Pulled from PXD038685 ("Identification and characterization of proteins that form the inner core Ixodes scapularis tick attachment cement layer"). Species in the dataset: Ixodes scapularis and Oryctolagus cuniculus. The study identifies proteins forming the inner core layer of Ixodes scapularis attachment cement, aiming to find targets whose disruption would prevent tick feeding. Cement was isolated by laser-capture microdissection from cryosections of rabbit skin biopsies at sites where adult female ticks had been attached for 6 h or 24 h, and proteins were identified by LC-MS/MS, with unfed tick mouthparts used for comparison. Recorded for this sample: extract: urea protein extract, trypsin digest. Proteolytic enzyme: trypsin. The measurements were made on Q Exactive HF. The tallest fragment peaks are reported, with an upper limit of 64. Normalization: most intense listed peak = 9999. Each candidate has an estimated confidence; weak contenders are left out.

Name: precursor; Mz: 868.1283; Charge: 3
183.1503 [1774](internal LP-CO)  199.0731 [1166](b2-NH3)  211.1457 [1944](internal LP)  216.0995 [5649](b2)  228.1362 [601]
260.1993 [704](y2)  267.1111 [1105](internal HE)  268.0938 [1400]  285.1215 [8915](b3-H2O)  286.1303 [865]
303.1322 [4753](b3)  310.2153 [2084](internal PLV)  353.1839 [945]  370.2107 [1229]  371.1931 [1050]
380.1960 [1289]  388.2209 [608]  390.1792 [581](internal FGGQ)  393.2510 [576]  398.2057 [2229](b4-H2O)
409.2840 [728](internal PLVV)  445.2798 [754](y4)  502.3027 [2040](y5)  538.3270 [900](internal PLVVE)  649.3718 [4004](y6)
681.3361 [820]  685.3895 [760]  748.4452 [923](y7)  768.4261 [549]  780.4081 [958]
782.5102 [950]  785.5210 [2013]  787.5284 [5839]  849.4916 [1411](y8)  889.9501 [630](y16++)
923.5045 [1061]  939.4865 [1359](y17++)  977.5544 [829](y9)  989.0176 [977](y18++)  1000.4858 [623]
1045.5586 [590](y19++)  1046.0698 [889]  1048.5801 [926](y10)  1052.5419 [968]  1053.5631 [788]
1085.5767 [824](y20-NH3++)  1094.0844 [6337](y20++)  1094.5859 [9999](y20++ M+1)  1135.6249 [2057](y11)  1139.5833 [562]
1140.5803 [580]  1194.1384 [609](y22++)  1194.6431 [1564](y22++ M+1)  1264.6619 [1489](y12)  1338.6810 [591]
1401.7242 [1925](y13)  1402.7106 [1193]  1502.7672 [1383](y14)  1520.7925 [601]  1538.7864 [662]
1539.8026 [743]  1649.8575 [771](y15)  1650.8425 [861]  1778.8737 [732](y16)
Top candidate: TNSLPLVVEFTHESAQTVFGGQIK [near certain, 99%]
Theoretical neutral mass: 2601.3439 Da | Bond coverage: 20 of 23 | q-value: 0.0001 | Protein's organism: Ixodes scapularis | Residues whose order the peaks leave open: T1-N2, G21-Q22, I23-K24